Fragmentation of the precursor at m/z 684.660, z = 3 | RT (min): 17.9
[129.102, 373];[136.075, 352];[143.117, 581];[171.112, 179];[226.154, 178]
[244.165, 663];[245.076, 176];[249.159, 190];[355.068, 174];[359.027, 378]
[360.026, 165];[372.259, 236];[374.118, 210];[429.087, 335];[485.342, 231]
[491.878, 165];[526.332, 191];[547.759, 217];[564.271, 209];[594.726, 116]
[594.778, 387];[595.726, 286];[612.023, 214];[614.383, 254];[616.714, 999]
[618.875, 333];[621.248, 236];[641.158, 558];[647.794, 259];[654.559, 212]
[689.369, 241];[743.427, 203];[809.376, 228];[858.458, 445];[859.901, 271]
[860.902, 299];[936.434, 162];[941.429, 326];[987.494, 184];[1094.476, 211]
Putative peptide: GLYTKEEDEEDEEIKPK
Confidence in the match: 0.99
PTMs: none
Molecular formula: C88H138N20O36
Calculated mass: 2050.9583 Da
Intensity explained: 44%
From protein: Radial spokehead-like protein (SS50377_16655, V6LH27)
Residues: 454-470
Protein's organism: Spironucleus salmonicida
Fragment matches: 129.102 = y1-H2O, 136.075 = imm. Y, 143.117 = a2, 171.112 = b2, 226.154 = y2-H2O, 244.165 = y2, 372.259 = y3, 374.118 = EED internal, 485.342 = y4, 614.383 = y5, 743.427 = y6, 809.376 = y13^2, 858.458 = y7, 859.901 = y14^2, 936.434 = b8, 941.429 = y15^2, 987.494 = y8

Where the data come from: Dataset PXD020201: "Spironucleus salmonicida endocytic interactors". This one is from Spironucleus salmonicida. Recorded for this sample: extract: native anti-HA co-immunoprecipitation eluate. Enzyme: trypsin. Instrument: Orbitrap Fusion Lumos.